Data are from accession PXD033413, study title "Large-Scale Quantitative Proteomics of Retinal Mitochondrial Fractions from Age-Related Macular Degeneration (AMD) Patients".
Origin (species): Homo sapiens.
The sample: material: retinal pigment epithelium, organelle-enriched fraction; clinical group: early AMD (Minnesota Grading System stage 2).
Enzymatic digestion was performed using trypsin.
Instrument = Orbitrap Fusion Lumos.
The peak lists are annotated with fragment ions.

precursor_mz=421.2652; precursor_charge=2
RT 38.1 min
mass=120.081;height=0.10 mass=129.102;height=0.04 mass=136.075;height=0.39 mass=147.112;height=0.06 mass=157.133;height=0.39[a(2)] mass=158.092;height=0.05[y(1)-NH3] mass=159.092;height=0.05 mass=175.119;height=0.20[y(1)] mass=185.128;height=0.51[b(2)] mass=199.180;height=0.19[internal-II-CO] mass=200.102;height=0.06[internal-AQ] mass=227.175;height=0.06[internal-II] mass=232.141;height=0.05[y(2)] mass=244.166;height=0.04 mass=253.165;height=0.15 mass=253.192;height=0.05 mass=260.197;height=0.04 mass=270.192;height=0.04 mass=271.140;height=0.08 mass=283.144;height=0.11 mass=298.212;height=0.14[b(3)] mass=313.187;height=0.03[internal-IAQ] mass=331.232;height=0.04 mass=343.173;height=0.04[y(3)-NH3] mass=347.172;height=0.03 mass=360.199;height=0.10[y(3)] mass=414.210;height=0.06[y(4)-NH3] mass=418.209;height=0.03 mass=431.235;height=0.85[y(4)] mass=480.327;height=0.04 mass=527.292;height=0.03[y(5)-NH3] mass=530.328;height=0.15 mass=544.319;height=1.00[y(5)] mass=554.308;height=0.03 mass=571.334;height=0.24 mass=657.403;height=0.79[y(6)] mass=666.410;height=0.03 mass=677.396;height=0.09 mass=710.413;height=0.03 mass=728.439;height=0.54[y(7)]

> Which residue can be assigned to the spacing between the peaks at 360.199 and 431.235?
They sit 71.036 apart, and that matches alanine (A) (residue mass 71.037).

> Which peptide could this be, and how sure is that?
IAIIAQGR 0.99

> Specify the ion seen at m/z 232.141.
m/z 232.141 represents y(2), namely the last 2 residues (GR), charge 1+.

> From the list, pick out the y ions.
y1, y2, y3, y4, y5, y6 and y7.

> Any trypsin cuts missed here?
Missed cleavages: none.

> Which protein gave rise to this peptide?
Retinal-specific phospholipid-transporting ATPase ABCA4 (ABCA4, P78363), residues 1130 to 1137.